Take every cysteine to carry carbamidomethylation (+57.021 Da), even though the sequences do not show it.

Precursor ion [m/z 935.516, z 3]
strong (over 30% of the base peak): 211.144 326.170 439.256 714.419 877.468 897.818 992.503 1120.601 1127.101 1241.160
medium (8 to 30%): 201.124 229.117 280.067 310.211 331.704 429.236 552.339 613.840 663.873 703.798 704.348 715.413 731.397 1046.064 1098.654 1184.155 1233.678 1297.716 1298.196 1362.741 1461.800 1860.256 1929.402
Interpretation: IPIDIYDSILTVVELKDYPELLSR
Match confidence: 99%
Close rivals: n/a
Elemental formula: C130H210N28O40; Theoretical neutral mass: 2803.5259 Da; Bond coverage: 13 of 23; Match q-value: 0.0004; Source protein: Vacuolar protein sorting-associated protein 35 (TRIADDRAFT_30598, B3S7E2); Measured neutral mass: 2803.526 Da; Stretches of unproven order: D7-V12, P19-R24
Interpreted peaks:
- y6, 714.419
- y7, 877.468
- y8, 992.503
- y9, 1120.601
- y10, 1233.678
- y11, 1362.741
- y12, 1461.800
- y12^2+, 731.397
- y19^2+, 1127.101
- y21^2+, 1241.160
- y22^2+, 1297.716
- y23^3+, 897.818
- b2, 211.144
- b4, 439.256
- b5, 552.339
- b6, 715.413
- b18^2+, 1046.064
- SI internal, 201.124
- ID internal, 229.117
- PID internal, 326.170
- DSIL internal, 429.236

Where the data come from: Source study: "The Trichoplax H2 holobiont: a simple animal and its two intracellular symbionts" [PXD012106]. In terms of species, the sample is from Trichoplax sp. H2. Experimental condition: material: whole animals. The protease here was trypsin. Acquisition: HCD on Q Exactive.